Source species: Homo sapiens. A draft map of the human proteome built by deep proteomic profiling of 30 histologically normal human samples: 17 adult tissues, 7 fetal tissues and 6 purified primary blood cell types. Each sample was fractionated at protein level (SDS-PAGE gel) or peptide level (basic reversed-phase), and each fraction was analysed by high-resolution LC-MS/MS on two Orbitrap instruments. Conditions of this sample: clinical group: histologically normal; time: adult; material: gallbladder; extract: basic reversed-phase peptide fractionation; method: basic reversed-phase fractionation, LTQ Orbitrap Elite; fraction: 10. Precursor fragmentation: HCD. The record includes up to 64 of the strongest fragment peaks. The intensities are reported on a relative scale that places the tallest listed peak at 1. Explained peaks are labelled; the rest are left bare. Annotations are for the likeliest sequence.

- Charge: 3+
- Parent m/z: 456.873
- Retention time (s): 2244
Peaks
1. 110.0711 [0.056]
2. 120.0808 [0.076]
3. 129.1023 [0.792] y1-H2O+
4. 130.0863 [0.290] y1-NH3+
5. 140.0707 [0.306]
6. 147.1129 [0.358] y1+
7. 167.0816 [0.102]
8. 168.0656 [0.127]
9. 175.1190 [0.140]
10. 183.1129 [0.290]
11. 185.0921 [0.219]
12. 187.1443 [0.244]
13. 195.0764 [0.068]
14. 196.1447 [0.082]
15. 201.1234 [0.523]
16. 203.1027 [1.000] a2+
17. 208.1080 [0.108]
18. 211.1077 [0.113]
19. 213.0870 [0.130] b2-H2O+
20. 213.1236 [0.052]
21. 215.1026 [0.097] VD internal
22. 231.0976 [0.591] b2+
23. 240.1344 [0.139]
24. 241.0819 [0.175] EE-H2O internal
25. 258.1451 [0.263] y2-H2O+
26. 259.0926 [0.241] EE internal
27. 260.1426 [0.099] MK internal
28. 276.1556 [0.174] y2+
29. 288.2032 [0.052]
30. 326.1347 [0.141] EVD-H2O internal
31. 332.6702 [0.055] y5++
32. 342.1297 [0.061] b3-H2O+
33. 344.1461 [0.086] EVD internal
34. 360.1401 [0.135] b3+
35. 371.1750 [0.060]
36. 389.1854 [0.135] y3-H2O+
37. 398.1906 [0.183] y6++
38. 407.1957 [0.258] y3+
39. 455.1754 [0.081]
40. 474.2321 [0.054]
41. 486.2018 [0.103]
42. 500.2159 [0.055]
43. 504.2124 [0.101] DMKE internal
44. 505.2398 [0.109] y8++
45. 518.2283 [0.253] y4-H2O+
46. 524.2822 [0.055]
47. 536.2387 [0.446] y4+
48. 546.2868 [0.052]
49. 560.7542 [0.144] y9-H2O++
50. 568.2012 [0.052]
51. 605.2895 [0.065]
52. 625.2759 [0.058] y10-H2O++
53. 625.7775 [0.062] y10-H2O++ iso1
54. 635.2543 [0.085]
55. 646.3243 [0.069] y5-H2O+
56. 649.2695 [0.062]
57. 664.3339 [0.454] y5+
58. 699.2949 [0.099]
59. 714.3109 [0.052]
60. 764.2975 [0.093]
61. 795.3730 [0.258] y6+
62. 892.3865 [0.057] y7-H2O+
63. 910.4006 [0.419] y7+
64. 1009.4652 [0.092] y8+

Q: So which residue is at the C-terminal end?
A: The residue is lysine (K).

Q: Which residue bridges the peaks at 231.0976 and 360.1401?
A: Measured gap 129.0425 versus residue mass 129.0426: a match to glutamate (E).

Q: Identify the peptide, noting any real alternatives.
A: TEEVDMKEMEK (99%)

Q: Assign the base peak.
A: The ion observed at m/z 203.1027 is a2+. It represents the first 2 residues (TE), charge 1+, minus CO.